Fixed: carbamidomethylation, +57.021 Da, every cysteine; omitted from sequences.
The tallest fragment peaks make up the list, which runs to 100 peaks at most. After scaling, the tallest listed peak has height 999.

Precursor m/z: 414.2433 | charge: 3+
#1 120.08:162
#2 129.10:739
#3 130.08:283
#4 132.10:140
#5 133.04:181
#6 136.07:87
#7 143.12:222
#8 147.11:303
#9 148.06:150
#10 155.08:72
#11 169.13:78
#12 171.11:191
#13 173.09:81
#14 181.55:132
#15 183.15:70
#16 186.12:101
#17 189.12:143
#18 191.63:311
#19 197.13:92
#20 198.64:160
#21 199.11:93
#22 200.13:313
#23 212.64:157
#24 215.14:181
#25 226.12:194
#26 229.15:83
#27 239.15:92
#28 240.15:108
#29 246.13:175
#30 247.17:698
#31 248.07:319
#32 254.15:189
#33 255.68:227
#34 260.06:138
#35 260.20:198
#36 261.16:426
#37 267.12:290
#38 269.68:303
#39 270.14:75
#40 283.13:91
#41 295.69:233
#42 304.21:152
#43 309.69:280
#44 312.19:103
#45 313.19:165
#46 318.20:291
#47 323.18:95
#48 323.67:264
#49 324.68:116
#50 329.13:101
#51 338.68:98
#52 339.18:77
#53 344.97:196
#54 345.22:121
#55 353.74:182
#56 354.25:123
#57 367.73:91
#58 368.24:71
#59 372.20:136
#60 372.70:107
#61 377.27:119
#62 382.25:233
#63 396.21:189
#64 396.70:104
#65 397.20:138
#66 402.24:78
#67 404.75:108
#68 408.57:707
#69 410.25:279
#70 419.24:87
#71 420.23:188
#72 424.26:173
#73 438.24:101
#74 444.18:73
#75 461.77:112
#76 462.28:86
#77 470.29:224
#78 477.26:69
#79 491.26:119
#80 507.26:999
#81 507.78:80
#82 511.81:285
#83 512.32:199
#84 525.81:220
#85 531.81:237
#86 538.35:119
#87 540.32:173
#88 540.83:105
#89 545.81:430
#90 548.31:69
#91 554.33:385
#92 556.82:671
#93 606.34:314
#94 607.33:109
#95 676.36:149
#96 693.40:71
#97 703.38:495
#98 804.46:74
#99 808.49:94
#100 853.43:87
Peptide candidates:
1. KVRGPPVSCIK, probability 99%
Modifications: only the fixed ones; Formula: C54H97N17O14S; Precursor error: -3.3 ppm; Share of listed intensity explained: 37%; Bonds covered: 7 of 10; Protein: Lactotransferrin (LTF, P02788); Protein positions: 47-57; Protein's organism: Homo sapiens; Residues whose order the peaks leave open: V2-P5
Assignments: 507.26 = y(4); 129.10 = y(1)-H2O; 408.57 = parent-NH3(3+); 556.82 = y(10)(2+); 703.38 = y(6); 261.16 = b(5)-NH3(2+); 606.34 = y(5); 269.68 = b(5)(2+); 147.11 = y(1); 318.20 = b(6)(2+); 130.08 = y(1)-NH3; 309.69 = b(6)-NH3(2+); 410.25 = VRGP internal; 260.20 = y(2); 420.23 = y(3); 133.04 = immonium C(cam); 424.26 = b(4)-NH3; 212.64 = b(4)-NH3(2+); 538.35 = b(5); 367.73 = b(7)(2+); 402.24 = b(8)-H2O(2+); 548.31 = y(10)-NH3(2+)

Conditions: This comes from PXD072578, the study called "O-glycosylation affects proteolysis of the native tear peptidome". In terms of species, the sample is from Homo sapiens. Tear proteins reduced (DTT) and alkylated (IAA), passed through 10 kDa filter; filtrate peptides desalted on Strata-X SPE; nanoLC on Ultimate3000 with Orbitrap Eclipse, HCD-product-dependent ETD/EThcD; Byonic search. Conditions of this sample: material: tear fluid; extract: endogenous peptides (10 kDa filtrate). Measurement was carried out with no protease digestion. Instrument: Orbitrap Eclipse, HCD.